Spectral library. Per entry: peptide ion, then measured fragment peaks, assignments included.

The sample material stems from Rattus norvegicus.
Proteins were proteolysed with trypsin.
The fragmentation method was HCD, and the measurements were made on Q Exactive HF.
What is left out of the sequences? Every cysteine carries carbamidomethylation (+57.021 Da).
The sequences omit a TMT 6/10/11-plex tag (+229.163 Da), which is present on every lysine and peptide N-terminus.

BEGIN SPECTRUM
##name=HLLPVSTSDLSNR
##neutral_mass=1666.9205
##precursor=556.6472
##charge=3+
m/e          rel_int (%)  ion
--------------------------------------
101.072      8.3
102.055      4.0
110.072      12.3         H immonium
120.081      3.9
136.076      4.5
158.093      4.9          y1-NH3
169.134      49.7         internal-PV-CO
175.119      19.2         y1
189.087      4.6          internal-ST
197.129      16.2         internal-PV
230.171      29.8         whole tag
240.660      5.6          b2^2+
248.181      7.8
249.100      4.1
266.150      9.0          internal-PVS-H2O
272.137      3.8          y2-NH3
272.171      39.7
283.205      11.0
284.161      6.6          internal-PVS
297.202      14.6         b3^2+
315.260      7.2
339.235      4.2          a1
343.255      13.4
345.729      8.5          b4^2+
367.230      46.3         b1
376.195      10.0         y3
376.276      19.1
397.232      4.3
452.319      5.3          a2
457.299      33.5
473.290      6.8
479.324      4.0
480.314      71.1         b2
485.333      5.9
489.280      28.5         y4
505.319      8.7
523.813      5.7          b8-H2O^2+
524.315      54.0
528.371      26.7
538.271      4.0          y10^2+
544.371      4.1
565.401      6.5          a3
572.362      16.9
592.401      4.2
593.398      100.0        b3
604.301      13.6         y5
685.443      7.1
686.450      9.3
691.336      21.9         y6
722.371      5.9
723.371      6.7
772.357      18.0
789.525      4.6          b5
792.387      17.0         y7
842.521      21.1
843.377      8.7
844.397      3.9
861.411      4.7          y8-H2O
879.418      68.1         y8
956.488      3.8
957.474      5.5
960.479      4.1          y9-H2O
978.485      12.7         y9
1075.540     12.4         y10
END SPECTRUM
Chance of being right: 99%